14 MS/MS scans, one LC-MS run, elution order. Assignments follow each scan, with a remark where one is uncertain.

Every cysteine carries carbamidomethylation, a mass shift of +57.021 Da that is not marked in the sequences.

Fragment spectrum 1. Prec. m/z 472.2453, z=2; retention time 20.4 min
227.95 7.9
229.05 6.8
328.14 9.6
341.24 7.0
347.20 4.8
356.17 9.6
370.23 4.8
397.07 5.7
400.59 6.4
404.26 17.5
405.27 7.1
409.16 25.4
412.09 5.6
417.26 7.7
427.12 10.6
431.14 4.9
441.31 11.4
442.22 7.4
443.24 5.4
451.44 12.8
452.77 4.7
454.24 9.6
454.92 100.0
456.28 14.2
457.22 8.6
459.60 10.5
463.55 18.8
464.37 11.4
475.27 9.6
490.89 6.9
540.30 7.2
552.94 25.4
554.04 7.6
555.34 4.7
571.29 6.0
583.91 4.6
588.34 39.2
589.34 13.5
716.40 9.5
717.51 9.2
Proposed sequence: no confident match

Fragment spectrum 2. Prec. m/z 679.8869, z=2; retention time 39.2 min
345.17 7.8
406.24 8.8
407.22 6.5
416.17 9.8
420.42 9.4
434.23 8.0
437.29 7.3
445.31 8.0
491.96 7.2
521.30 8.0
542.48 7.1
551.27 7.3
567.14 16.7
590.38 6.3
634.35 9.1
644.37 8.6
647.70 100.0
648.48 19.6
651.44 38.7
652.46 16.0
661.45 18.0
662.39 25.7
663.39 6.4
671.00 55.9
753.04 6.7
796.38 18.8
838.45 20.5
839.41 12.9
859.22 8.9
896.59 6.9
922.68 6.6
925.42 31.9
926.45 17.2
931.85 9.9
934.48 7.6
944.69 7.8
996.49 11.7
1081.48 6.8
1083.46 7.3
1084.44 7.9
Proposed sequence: unidentified

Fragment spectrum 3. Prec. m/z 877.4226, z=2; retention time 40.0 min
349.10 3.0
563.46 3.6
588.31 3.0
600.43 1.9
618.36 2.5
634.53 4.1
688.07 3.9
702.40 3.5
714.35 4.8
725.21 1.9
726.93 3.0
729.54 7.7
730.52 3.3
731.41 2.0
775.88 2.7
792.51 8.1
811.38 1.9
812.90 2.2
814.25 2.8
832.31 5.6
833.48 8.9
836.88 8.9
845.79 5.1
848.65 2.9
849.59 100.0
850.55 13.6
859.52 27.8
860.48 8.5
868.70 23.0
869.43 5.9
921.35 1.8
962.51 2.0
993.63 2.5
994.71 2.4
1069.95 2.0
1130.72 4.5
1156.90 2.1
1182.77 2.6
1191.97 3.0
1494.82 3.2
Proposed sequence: no confident match

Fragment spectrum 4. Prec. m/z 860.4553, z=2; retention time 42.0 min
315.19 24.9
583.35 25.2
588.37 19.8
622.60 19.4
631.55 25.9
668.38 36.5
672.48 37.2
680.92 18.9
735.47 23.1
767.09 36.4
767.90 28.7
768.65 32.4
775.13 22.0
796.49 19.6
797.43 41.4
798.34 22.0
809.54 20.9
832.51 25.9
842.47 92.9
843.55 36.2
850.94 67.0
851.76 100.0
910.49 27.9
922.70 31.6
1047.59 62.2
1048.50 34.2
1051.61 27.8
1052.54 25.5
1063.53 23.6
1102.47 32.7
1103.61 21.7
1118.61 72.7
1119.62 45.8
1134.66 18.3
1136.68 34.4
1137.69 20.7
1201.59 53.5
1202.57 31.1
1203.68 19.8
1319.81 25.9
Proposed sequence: unassigned

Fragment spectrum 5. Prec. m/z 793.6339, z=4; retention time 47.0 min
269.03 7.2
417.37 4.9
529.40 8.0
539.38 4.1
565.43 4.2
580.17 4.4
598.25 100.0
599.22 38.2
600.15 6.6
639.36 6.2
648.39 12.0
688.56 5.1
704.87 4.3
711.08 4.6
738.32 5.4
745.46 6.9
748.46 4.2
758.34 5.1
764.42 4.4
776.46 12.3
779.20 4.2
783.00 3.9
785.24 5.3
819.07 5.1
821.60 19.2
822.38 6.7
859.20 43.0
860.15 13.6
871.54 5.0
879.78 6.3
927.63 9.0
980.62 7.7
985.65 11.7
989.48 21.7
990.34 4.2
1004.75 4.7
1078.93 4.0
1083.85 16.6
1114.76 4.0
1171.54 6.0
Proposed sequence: HMVDDPHIAWPAELAIGPDGQGNSHEHIK
Estimated probability: 0.60
Fragment ions:
269.03	b2
580.17	b5-H2O
598.25	b5
599.22	b5 13C
688.56	y13^2
859.20	y24^3
927.63	b17^2
985.65	y19^2

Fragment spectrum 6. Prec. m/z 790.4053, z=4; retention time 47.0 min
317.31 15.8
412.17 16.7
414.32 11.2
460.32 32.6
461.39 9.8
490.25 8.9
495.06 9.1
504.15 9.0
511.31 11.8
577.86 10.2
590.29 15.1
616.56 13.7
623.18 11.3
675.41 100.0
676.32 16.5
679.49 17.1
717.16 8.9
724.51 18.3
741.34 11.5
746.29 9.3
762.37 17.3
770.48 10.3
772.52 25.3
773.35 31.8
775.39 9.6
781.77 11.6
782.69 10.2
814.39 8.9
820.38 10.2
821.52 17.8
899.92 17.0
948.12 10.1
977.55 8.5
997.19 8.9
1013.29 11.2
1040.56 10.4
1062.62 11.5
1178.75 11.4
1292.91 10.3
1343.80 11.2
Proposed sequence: unidentified

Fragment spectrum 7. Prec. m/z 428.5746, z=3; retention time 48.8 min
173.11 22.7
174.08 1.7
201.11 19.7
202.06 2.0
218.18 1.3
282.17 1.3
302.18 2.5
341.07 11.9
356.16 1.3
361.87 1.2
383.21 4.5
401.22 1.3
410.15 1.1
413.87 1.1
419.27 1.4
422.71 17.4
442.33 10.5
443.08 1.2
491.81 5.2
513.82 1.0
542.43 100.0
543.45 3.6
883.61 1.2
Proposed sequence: unknown

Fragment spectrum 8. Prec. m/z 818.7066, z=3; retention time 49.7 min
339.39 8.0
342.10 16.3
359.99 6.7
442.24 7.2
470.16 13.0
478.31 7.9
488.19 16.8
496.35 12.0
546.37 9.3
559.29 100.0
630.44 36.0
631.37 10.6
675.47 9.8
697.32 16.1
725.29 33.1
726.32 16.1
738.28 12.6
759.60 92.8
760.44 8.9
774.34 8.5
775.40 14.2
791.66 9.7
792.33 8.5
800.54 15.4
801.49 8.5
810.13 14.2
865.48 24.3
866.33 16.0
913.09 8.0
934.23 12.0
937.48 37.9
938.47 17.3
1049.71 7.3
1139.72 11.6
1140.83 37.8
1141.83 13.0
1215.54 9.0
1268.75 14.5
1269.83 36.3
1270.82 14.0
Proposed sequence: none found

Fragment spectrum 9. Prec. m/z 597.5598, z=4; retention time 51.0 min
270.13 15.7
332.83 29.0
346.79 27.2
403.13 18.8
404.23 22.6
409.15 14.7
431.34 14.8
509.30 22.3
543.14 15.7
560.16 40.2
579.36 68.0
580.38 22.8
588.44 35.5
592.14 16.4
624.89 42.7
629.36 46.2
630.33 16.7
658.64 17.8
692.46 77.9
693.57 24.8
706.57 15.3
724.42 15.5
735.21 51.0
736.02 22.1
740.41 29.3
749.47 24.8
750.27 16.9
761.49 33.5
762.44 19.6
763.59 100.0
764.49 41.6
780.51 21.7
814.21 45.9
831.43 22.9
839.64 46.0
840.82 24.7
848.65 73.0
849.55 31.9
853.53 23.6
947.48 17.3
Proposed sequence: no confident match

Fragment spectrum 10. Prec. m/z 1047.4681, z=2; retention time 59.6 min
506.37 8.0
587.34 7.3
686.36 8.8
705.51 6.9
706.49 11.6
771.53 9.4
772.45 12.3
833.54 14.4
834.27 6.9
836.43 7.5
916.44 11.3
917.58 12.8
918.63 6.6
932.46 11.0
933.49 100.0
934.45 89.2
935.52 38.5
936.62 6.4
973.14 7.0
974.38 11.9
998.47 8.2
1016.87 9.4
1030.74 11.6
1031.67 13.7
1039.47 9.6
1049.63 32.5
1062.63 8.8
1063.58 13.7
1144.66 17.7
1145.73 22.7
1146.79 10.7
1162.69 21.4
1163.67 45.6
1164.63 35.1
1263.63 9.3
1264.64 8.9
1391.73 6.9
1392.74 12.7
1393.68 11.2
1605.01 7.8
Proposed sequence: unassigned

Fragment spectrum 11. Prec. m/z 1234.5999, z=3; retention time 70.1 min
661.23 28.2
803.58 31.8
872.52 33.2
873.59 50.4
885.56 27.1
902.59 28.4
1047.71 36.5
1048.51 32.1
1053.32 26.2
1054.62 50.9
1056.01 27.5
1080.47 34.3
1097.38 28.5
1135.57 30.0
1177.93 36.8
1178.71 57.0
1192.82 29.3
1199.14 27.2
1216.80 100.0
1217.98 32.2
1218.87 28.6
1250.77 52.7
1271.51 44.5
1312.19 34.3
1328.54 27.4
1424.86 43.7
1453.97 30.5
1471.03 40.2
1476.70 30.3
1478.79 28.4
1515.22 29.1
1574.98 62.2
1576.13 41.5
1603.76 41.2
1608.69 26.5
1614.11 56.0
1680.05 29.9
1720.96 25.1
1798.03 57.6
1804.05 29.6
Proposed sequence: none found

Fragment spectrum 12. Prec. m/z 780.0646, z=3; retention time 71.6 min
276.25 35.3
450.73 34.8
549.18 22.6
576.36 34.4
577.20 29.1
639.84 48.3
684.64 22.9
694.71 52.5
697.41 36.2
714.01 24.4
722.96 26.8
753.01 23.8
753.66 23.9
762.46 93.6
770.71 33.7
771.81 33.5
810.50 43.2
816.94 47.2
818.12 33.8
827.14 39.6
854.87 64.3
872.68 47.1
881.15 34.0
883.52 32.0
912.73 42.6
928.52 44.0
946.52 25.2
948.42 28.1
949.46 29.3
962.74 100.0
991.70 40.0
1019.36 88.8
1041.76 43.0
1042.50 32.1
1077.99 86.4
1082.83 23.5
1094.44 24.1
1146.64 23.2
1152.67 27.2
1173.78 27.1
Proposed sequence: IAATSDASTIVFAGVHFMAETAK
Estimated probability: 0.75
Fragment ions:
854.87	y16^2
948.42	y18^2
991.70	y19^2
1042.50	y20^2
1077.99	y21^2

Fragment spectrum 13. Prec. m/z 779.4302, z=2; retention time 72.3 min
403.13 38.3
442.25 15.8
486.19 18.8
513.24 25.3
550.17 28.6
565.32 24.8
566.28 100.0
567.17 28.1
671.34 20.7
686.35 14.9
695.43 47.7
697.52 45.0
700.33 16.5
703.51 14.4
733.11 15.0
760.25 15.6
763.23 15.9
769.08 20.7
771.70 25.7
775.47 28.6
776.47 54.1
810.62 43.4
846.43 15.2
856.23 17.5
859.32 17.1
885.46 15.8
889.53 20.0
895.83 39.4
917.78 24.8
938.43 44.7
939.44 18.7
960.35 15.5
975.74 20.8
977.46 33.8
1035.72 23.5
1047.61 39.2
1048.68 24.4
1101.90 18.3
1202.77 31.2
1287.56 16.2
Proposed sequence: unknown

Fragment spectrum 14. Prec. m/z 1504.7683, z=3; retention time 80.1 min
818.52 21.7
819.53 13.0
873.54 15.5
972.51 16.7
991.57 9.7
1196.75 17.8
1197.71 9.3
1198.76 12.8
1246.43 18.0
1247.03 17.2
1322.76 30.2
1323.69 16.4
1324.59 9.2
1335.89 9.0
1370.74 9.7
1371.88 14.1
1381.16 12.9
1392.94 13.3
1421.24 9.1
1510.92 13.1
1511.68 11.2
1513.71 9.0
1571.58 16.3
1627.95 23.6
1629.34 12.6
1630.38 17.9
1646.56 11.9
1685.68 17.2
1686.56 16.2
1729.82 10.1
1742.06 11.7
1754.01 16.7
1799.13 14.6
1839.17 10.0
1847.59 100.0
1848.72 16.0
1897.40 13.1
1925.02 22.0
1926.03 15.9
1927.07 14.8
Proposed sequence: no reliable match

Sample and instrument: Source species: Cutibacterium granulosum DSM 20700. Protease used: trypsin. The peptide ions were fragmented by CID; the mass spectrometer was Orbitrap Fusion Lumos. Fragments were measured at unit resolution, so match them within 0.5 m/z.